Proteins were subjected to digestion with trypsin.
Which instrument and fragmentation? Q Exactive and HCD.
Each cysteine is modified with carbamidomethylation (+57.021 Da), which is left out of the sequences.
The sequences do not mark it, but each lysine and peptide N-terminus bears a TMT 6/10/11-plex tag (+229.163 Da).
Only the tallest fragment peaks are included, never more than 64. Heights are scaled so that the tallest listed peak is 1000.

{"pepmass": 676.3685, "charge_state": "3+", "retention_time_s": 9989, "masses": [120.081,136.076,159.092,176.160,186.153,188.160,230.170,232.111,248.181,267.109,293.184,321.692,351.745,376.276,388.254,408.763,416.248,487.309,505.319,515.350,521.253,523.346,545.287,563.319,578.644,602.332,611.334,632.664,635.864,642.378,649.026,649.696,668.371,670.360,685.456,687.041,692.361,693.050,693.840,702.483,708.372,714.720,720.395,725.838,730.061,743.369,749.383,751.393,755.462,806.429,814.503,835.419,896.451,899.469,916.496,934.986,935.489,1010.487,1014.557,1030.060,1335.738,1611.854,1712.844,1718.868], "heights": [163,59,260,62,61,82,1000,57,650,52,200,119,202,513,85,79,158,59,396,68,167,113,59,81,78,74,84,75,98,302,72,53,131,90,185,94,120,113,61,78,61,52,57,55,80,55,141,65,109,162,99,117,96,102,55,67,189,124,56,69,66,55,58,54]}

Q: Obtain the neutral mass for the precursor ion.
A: The expression (m/z − 1.00728) × 3 evaluates to 2026.084 Da.

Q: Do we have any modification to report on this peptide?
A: No modifications to list.

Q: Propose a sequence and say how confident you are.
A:
  WFEGFNWEGLRK | very high

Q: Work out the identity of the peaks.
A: 230.170: whole tag, 376.276: y1+, 159.092: immonium W, 351.745: y4++, 685.456: y4-NH3+, 120.081: immonium F, 806.429: y11++, 416.248: b1+, 749.383: b4+, 668.371: y9++, 1010.487: b6+, 692.361: b3+, 814.503: y5-NH3+, 896.451: b5+, 670.360: prec-H2O+++, 388.254: a1+, 563.319: b2+, 702.483: y4+, 515.350: y2-NH3+, 1335.738: y9+, 1611.854: y11+

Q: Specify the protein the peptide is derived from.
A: cGMP-dependent protein kinase 1 (PRKG1, Q13976), residues 618 to 629.

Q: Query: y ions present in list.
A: y1, y4, y9 and y11.